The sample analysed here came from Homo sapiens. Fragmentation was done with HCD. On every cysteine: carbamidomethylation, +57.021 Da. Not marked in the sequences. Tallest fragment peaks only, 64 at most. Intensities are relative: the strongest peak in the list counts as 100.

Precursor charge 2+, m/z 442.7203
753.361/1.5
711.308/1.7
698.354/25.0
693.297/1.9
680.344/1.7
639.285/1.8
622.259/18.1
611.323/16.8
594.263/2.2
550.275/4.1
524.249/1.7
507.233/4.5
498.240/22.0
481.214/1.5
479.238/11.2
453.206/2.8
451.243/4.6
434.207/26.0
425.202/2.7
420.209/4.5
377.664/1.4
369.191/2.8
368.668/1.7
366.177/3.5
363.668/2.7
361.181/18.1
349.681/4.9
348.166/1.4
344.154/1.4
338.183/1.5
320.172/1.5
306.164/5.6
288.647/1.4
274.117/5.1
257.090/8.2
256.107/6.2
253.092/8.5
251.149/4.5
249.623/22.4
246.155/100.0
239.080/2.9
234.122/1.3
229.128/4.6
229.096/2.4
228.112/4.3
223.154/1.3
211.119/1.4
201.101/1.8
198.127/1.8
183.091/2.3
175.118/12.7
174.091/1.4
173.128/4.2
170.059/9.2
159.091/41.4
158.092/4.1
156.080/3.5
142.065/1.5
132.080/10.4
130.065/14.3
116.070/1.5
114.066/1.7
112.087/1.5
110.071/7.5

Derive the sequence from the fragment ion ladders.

For precursor m/z 442.7203 and charge 2+: neutral mass 883.426 Da.

y ions, from the C-terminus, starting at water plus a proton (19.018):
y1 175.118: +156.100 = R
y2 246.155: +71.037 = A
y3 361.181: +115.026 = D
y4 498.240: +137.059 = H
y5 611.323: +113.083 = L/I
y6 698.354: +87.031 = S
MH+ minus the last y ion: 186.08 = W

b ions, from the N-terminus, starting at a proton (1.007):
b2 274.117: +273.110 = maybe C(+57.02) + L/I, or S + W; order not shown
b ion 639.285: +365.168 = an unread stretch
MH+ - H2O - last b ion: 227.14 = maybe A + R, or L/I + N, or Q + V; order not shown

For the matched peptide, WSLHDAR, the calculated mass is 883.430 Da. These steps cannot tell L from I.

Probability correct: 99%
Peak identities:
H immonium: 110.071
R-NH3 immonium: 112.087
y1-NH3: 158.092
W immonium: 159.091
y1: 175.118
internal-LH-CO: 223.154
y2-NH3: 229.128
y2: 246.155
y4²⁺: 249.623
internal-LH: 251.149
internal-HD: 253.092
b2-H2O: 256.107
b2: 274.117
y5²⁺: 306.164
internal-SLH-H2O: 320.172
internal-SLH: 338.183
y3-NH3: 344.154
y6²⁺: 349.681
y3: 361.181
internal-LHD: 366.177
b3-H2O: 369.191
p-NH3²⁺: 434.207
internal-SLHD: 453.206
y4-NH3: 481.214
y4: 498.240
y5: 611.323
b5: 639.285
y6-H2O: 680.344
y6: 698.354